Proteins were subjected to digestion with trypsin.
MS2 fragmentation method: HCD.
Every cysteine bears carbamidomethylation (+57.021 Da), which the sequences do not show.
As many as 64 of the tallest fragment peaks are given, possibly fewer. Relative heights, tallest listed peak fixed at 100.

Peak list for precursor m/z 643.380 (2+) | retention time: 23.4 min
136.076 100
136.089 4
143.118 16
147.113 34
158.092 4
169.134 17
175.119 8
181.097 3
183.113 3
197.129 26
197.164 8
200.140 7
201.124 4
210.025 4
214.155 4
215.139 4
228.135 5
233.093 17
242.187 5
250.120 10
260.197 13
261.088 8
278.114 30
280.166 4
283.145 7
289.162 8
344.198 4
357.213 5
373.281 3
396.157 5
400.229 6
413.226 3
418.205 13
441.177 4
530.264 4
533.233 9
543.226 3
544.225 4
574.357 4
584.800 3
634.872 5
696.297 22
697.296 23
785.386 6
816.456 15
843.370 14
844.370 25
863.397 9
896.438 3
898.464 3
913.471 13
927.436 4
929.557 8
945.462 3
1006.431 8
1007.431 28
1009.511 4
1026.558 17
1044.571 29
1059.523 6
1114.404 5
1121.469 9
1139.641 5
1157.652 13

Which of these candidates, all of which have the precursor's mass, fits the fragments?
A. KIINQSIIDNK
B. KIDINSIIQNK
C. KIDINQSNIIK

(C)
b and y ions matched to peaks: 5 for A, 8 for B and 12 for C.

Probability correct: 99%
Annotated peaks: 147.11 = y1 | 242.19 = b2 | 260.20 = y2 | 357.21 = b3 | 373.28 = y3 | 574.36 = y5 | 816.46 = y7 | 913.47 = b8 | 1026.56 = b9 | 1044.57 = y9 | 1139.64 = b10 | 1157.65 = y10
Further peaks fit a co-eluting peptide: YNYFYDENR [z=2] - 175.12 = y1 | 278.11 = b2 | 289.16 = y2 | 418.21 = y3 | 441.18 = b3 | 533.23 = y4 | 696.30 = y5 | 1006.43 = y7